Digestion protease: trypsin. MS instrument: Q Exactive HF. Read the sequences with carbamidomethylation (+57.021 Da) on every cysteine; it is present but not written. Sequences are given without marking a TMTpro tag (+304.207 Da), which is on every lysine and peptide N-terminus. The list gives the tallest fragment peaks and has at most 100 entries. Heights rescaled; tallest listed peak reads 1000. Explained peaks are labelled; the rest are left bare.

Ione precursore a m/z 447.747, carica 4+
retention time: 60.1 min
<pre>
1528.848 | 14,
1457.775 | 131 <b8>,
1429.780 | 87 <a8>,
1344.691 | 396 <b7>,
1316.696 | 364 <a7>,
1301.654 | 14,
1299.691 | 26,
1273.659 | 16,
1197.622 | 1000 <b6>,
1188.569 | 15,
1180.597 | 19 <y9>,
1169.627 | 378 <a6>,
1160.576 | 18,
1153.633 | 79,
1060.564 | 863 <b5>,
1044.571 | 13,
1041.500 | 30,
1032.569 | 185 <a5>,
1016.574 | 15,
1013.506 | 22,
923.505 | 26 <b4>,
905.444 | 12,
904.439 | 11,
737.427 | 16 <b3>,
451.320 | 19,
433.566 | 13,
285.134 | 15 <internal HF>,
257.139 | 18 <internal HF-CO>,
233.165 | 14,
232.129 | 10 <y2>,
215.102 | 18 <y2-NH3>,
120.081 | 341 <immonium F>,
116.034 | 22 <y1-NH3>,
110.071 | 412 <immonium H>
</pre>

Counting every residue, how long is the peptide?
The peptide has 11 residues.

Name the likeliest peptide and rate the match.
FREWHHFLVVN, probability 99%

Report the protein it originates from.
Phosphatidylethanolamine-binding protein 1 (Pebp1, P31044), residues 81 to 91.

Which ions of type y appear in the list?
y2 and y9.

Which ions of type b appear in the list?
b3, b4, b5, b6, b7 and b8.